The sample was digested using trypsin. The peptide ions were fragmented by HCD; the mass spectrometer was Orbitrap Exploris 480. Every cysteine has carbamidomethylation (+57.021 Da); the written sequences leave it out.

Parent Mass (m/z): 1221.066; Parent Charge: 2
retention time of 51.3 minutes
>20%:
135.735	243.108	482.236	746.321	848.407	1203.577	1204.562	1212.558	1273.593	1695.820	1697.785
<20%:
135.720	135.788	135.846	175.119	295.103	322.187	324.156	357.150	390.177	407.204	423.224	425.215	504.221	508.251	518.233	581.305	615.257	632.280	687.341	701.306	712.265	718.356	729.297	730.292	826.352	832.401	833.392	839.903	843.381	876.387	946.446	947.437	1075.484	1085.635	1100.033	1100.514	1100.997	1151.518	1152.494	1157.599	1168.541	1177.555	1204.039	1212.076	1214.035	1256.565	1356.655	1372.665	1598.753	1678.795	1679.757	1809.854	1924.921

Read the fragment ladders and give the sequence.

Taking the precursor at m/z 1221.066 with its charge of 2+, we get a neutral mass of 2440.117 Da.

y ions in order from the C-terminus, measured from water plus a proton (19.018):
y1 175.119: +156.101 = R
y3 425.215: +250.096 = a gap (could be S + Y, in either order)
y4 482.236: +57.021 = G
y5 581.305: +99.069 = V
y6 718.356: +137.051 = H
y7 832.401: +114.045 = N
y8 946.446: +114.045 = N
y9 1075.484: +129.038 = E
y11 1273.593: +198.109 = a gap (could be P + T, in either order)
y12 1372.665: +99.072 = V
y14 1598.753: +226.088 = a gap (could be E + P, in either order)
y15 1695.820: +97.067 = P
y16 1809.854: +114.034 = N
Gap from the last y ion to MH+: 631.27 = a gap of unknown composition

b series, N-terminal end first, starting from the mass of a proton (1.007):
b2 243.108: +242.101 = a gap (could be N + Q, in either order)
b3 390.177: +147.069 = F
b4 518.233: +128.056 = Q
b5 632.280: +114.047 = N
b6 746.321: +114.041 = N
b7 843.381: +97.060 = P
b 1168.541: +325.160 = a gap of unknown composition

Combined: [242.101]FQNNP[226.088]V[198.109]ENNHVG[250.096]R. These steps give only the mass of each gap.

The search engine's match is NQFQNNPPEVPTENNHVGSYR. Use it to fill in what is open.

NQ accounts for the 242.101 gap (calc. 242.102).
PE accounts for the 226.088 gap (calc. 226.095).
PT accounts for the 198.109 gap (calc. 198.100).
SY accounts for the 250.096 gap (calc. 250.095).
Calculated mass 2440.116 Da; observed 2440.117 Da.

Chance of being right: 99%
Fragment ions: y1 (175.119); y3 (425.215); y4 (482.236); y5 (581.305); y6 (718.356); y7 (832.401); y8 (946.446); y9 (1075.484); y11 (1273.593); y12 (1372.665); y14 (1598.753); y15 (1695.820); y15(2+) (848.407); y16 (1809.854); b2 (243.108); b3 (390.177); b4 (518.233); b5 (632.280); b6 (746.321); b7 (843.381); b10 (1168.541); y3-H2O (407.204); y11-NH3 (1256.565); y15-NH3 (1678.795); y15-NH3(2+) (839.903); b5-NH3 (615.257); b6-NH3 (729.297); b7-NH3 (826.352); b10-NH3 (1151.518); parent-H2O(2+) (1212.076); parent-NH3(2+) (1212.558); internal-PPE (324.156); internal-QNN (357.150); internal-PPEV (423.224); internal-FQNN (504.221)